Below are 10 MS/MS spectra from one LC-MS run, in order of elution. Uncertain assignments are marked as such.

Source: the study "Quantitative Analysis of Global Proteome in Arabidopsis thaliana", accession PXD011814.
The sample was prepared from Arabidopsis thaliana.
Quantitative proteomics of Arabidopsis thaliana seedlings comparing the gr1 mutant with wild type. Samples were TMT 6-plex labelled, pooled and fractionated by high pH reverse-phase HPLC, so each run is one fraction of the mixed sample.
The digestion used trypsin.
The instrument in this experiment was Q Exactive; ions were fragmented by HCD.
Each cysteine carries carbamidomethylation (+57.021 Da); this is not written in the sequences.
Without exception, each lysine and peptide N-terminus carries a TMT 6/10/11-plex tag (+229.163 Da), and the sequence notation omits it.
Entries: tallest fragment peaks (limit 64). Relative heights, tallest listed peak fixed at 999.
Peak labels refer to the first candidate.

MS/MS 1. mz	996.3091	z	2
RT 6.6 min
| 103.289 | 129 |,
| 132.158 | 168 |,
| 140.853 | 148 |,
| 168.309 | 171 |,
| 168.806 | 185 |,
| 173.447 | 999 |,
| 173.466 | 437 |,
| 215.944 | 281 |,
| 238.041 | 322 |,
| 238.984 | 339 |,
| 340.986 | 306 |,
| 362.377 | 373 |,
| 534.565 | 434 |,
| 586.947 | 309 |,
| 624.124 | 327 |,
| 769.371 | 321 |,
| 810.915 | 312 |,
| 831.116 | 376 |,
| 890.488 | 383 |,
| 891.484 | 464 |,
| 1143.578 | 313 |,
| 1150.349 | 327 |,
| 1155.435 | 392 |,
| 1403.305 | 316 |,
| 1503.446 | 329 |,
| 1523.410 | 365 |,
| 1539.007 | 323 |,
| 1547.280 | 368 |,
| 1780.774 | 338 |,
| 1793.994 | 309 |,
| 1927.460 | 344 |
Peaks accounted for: -
Possible peptides: unassigned

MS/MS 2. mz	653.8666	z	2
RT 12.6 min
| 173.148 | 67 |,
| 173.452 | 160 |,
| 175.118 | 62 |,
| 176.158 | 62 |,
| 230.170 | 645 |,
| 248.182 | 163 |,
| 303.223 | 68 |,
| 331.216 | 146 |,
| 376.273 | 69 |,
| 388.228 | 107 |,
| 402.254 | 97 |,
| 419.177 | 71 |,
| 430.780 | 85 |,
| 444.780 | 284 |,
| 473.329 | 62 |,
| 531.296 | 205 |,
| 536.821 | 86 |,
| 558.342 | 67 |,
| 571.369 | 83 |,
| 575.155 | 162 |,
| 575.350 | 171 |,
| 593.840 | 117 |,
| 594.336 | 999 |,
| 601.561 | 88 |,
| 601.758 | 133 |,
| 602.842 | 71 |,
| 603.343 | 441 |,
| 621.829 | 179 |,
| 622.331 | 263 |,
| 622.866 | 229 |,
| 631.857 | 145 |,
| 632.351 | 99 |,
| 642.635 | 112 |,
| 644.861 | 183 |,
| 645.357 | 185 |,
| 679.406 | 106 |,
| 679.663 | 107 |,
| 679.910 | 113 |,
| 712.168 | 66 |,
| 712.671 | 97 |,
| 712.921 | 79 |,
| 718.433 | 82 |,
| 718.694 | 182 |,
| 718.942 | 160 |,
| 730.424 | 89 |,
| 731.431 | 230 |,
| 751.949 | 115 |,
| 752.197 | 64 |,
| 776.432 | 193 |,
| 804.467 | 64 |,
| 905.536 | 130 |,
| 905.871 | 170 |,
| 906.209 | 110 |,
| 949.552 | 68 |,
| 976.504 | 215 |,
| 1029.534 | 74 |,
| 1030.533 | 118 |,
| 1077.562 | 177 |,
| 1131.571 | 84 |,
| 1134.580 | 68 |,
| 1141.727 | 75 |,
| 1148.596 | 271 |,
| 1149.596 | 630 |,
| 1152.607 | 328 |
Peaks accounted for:
  594.336 b7^2+
  230.170 whole tag
  444.780 b4^2+
  976.504 y7
  531.296 b3
  776.432 y5
  645.357 prec-NH3^2+
  644.861 prec-H2O^2+
  331.216 b1
  402.254 b2
  536.821 b6^2+
  419.177 y4
  303.223 a1
  558.342 AEK internal
Possible peptides:
1) TAEKPSDT [70%]

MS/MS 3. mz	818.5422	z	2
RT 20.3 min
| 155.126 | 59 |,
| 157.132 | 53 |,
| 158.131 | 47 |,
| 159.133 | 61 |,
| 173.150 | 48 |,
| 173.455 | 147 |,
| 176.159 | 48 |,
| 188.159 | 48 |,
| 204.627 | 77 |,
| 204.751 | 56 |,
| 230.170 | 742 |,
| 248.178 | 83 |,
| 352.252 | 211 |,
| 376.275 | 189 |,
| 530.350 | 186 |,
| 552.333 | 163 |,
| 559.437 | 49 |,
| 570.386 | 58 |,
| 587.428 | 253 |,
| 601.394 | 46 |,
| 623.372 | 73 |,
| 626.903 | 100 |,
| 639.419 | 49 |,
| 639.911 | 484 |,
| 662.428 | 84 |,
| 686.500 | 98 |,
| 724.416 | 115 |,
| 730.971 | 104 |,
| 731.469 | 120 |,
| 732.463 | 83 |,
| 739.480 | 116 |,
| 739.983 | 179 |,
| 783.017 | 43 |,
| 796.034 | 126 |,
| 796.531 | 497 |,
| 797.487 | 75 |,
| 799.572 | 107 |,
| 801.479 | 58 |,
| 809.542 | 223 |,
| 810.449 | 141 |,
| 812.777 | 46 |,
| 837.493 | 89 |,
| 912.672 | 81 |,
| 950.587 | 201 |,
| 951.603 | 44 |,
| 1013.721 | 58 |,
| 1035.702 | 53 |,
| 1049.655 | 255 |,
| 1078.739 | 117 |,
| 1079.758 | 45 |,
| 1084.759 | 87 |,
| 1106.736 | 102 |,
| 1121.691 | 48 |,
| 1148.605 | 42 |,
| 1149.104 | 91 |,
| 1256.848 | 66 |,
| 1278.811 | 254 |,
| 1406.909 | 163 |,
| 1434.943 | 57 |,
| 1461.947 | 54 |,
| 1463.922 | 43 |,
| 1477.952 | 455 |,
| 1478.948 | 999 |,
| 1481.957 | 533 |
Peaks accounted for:
  230.170 whole tag
  1049.655 y8
  587.428 b1
  809.542 prec-H2O^2+
  950.587 y7
  376.275 y1
  686.500 b2
  559.437 a1
Possible peptides:
1) KVLSVAGFK [60%]

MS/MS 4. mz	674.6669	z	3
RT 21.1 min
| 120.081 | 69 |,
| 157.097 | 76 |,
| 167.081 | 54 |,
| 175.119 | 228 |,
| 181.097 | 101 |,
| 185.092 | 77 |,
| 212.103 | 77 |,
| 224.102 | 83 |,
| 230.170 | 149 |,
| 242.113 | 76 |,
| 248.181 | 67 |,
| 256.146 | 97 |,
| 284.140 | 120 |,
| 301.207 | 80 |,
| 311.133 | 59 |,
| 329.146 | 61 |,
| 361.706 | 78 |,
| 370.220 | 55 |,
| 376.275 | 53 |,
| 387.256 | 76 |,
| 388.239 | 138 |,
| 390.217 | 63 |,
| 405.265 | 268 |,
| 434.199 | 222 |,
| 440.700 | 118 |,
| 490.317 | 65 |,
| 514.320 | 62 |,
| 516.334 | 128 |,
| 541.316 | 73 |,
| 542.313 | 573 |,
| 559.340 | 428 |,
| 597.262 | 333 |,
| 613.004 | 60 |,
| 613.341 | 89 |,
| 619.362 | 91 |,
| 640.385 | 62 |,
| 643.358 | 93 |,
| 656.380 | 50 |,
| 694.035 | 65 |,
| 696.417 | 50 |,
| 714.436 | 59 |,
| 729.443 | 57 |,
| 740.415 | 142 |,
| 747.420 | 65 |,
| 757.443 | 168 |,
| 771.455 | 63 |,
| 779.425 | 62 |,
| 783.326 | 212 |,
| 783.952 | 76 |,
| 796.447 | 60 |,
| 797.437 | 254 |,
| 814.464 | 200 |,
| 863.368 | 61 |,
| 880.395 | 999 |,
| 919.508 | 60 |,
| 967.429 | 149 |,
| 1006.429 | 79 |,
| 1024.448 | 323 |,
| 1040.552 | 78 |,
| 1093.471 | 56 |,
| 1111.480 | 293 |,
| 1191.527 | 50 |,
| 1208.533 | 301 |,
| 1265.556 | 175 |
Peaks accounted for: -
Possible peptides: no confident match

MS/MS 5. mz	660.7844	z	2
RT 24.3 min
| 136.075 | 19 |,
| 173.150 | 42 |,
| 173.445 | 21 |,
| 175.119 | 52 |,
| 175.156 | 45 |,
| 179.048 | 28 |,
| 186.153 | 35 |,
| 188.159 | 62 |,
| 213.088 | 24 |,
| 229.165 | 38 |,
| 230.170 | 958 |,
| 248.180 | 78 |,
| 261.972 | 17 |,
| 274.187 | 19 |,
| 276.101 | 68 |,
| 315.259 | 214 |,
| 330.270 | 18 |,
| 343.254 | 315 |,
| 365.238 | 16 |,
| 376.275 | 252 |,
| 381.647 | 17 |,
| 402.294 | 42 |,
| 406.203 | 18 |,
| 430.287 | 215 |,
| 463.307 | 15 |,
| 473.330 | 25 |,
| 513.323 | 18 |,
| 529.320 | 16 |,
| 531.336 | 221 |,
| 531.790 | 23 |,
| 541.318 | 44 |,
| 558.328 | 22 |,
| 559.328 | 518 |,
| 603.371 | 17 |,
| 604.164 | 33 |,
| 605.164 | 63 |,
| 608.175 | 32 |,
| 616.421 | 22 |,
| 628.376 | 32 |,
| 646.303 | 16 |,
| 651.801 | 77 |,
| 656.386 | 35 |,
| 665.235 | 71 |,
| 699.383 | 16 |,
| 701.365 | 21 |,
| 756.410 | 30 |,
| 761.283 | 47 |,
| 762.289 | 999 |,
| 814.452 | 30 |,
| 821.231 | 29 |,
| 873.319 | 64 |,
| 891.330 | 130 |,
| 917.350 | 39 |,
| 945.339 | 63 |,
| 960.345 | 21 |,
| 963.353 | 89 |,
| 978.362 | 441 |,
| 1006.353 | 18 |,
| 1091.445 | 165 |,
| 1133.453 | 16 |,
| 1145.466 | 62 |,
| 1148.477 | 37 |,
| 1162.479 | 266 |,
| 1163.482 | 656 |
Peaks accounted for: -
Possible peptides: not identified

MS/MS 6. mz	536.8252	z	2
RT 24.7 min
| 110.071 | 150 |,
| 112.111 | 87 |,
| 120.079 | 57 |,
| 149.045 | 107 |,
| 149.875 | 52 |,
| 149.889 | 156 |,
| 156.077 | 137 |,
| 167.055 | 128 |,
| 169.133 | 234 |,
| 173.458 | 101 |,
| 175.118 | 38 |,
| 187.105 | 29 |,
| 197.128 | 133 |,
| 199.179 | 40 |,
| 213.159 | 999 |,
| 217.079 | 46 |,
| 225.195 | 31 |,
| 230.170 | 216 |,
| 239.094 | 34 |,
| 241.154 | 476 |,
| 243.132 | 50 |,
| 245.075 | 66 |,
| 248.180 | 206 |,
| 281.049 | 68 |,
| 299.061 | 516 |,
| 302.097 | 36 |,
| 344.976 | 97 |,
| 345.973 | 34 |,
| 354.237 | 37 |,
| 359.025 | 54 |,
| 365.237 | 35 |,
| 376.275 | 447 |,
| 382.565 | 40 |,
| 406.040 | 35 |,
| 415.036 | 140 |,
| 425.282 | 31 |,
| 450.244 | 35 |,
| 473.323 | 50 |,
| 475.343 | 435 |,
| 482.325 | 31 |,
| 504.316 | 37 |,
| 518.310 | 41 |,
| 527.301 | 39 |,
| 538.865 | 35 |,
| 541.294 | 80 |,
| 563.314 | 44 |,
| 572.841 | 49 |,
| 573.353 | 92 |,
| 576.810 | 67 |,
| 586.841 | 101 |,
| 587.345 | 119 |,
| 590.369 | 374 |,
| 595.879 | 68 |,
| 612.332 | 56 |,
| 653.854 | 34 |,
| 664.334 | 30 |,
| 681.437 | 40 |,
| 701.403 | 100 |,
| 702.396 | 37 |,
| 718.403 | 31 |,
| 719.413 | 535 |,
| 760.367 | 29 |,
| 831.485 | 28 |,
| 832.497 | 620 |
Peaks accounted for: -
Possible peptides: no confident match

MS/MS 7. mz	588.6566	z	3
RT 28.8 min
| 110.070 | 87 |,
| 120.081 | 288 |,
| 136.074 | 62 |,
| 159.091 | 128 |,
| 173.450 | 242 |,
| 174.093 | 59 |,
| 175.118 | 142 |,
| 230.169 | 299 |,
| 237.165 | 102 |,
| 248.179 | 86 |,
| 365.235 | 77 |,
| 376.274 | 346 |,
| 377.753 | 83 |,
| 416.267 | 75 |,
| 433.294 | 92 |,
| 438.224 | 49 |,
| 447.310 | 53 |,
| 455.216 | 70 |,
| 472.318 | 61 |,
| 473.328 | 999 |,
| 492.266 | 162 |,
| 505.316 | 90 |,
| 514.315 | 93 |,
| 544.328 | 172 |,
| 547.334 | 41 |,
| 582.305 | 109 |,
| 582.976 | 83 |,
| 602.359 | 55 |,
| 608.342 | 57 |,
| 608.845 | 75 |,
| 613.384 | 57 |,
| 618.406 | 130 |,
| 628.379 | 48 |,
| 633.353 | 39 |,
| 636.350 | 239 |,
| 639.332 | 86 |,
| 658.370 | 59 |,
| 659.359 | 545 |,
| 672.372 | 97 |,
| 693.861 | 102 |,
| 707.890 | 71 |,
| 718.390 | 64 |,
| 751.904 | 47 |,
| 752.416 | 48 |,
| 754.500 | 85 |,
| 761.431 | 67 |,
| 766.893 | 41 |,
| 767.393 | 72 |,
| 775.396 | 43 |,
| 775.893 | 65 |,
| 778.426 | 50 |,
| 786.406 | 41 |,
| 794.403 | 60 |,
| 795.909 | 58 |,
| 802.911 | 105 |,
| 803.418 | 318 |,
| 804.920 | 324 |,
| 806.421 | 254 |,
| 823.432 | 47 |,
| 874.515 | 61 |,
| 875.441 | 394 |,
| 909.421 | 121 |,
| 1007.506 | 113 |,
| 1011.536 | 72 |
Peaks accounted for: -
Possible peptides: no peptide assigned

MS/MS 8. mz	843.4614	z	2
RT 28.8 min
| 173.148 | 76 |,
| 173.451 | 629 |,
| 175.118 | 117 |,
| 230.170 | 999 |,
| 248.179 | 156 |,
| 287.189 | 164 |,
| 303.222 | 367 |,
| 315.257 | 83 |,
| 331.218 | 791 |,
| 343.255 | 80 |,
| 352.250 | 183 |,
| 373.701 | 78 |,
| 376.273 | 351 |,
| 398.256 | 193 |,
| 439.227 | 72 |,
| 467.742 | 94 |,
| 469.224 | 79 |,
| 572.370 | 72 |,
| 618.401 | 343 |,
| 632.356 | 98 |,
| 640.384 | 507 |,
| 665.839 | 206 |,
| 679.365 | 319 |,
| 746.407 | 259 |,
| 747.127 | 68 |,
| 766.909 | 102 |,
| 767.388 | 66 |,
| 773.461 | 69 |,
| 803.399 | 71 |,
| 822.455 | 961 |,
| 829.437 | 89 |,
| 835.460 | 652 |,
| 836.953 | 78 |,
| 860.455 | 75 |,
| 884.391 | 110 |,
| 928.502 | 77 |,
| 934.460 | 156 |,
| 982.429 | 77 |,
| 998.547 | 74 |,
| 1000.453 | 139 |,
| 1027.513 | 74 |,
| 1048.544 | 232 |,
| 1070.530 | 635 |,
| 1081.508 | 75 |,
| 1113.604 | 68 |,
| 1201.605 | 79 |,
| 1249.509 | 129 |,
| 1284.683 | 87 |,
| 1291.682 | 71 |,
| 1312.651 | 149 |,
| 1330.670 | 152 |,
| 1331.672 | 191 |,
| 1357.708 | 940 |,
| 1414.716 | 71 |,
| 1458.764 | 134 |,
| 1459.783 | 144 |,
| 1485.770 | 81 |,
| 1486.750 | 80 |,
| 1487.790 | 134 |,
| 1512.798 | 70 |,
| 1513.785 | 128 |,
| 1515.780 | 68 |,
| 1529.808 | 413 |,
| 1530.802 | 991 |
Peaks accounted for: -
Possible peptides: no reliable match

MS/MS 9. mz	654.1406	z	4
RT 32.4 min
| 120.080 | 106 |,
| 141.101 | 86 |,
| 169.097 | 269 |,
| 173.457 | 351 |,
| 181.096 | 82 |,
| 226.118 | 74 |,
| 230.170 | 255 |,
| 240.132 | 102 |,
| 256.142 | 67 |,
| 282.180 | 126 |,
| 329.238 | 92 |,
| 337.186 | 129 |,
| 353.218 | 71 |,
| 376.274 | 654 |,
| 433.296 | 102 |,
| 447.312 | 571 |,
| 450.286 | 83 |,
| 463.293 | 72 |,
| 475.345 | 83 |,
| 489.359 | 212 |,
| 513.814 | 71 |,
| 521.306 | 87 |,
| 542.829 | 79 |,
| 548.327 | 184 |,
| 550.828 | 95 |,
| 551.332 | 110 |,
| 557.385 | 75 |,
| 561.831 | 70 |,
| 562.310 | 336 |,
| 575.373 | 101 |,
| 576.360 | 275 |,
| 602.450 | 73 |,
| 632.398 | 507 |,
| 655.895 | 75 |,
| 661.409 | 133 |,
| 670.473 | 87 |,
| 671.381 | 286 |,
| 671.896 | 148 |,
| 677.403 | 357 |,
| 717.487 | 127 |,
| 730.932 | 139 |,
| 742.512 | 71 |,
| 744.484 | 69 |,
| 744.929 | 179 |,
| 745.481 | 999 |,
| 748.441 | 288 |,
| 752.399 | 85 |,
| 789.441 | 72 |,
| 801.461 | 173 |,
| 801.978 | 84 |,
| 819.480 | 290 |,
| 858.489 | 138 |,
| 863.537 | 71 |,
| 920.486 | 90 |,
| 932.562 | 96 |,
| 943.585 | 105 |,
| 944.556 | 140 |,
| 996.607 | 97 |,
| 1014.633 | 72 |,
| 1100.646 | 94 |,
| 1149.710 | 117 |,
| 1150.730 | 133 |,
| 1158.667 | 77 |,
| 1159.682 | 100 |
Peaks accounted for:
  376.274 y1
  671.381 b8^2+
  230.170 whole tag
  489.359 y2
  744.929 b9^2+
  801.461 b10^2+
  858.489 b11^2+
  120.080 imm. F
  602.450 y3
Possible peptides:
1) KVPDLSENFINPGAALLK [40%]

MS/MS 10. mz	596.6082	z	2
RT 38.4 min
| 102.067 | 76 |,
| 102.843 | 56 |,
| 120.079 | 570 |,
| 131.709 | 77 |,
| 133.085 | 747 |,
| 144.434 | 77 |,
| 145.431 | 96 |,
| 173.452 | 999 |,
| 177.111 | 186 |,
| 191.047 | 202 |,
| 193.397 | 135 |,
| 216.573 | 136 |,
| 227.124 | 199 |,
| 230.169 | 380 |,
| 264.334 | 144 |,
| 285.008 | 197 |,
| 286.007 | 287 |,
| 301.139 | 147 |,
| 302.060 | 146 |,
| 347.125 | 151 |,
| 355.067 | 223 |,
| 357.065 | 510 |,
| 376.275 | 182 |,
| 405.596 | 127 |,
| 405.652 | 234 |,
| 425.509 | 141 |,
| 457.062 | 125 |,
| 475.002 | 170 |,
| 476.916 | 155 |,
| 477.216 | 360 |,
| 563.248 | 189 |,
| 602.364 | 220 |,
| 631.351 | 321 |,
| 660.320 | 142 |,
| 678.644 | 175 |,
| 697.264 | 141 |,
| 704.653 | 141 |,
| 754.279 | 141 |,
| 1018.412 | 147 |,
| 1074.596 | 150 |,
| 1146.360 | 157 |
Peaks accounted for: -
Possible peptides: no confident match